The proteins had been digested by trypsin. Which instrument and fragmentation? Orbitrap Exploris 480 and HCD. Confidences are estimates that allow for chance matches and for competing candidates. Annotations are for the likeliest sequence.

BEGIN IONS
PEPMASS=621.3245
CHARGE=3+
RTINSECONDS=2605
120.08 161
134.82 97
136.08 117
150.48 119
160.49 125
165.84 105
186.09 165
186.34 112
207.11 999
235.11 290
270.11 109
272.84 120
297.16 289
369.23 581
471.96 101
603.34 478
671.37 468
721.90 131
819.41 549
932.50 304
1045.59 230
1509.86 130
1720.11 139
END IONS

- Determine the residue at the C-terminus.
  R, that is, arginine.

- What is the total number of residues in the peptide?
  Number of residues: 17.

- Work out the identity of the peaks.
  120.08 immonium F, 186.09 int(GQ), 207.11 a2+, 235.11 b2+, 297.16 int(PAQ), 369.23 y3+, 603.34 y5+, 671.37 y12++, 721.90 y13++, 819.41 y7+, 932.50 y8+, 1045.59 y9+

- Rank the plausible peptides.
  SFGQTPAQLLSEPHPPR
How sure: confident

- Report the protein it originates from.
  Neurobeachin isoform X1 (LOC113502961, A0A7E5WIJ5), residues 2679 to 2695.

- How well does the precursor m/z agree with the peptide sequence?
  Taking 621.3234 as the calculated m/z, the error equals +1.8 ppm.